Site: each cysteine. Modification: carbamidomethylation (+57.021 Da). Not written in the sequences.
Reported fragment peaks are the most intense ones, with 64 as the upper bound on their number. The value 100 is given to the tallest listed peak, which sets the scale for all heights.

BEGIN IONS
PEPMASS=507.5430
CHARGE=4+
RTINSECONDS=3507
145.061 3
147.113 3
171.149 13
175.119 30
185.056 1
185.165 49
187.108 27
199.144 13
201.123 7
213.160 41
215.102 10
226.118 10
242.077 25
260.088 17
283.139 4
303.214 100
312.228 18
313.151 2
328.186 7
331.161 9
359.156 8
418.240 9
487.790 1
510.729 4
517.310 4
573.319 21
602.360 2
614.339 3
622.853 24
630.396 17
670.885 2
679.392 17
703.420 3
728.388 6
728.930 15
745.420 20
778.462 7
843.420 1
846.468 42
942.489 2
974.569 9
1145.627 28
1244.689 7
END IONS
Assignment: GSDVIVVLVGNKTDLVDKR
Estimated confidence: very high
Other possibilities: none
PTMs: none | Formula: C88H155N25O29 | Calculated monoisotopic mass: 2026.1423 Da | Precursor error: +0.3 ppm | Backbone bonds with an ion: 16 of 18 | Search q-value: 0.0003 | Source protein: Ras-related protein RABH1b (RABH1B, O80501) | Residues the ladder does not order: G1-S2, G10-N11
Fragment ions: 175.119 -> y1; 303.214 -> y2; 418.240 -> y3; 517.310 -> y4; 630.396 -> y5; 745.420 -> y6; 846.468 -> y7; 974.569 -> y8; 487.790 -> y8++; 1145.627 -> y10; 573.319 -> y10++; 1244.689 -> y11; 622.853 -> y11++; 679.392 -> y12++; 728.930 -> y13++; 778.462 -> y14++; 145.061 -> b2; 260.088 -> b3; 359.156 -> b4; 728.388 -> y6-NH3; 614.339 -> y11-NH3++; 670.885 -> y12-NH3++; 242.077 -> b3-H2O; 331.161 -> a4; 171.149 -> internal-VV-CO; 185.165 -> internal-VI-CO; 187.108 -> internal-DV-CO; 199.144 -> internal-VV; 213.160 -> internal-VI; 215.102 -> internal-DV; 312.228 -> internal-VIV; 328.186 -> internal-DVI

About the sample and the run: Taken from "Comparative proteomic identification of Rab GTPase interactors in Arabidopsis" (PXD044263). Sampled organism(s): Arabidopsis thaliana. The sample: strain: Col-0; material: roots; treatment: naphthyl acetic acid; dose: 5 µM; time: 3 days after treatment (17 days growth); medium: 0.3x Murashige and Skoog, 1% sucrose, liquid; extract: anti-GFP co-immunoprecipitation of crosslinked microsomes. Enzyme: trypsin. Run on Q Exactive.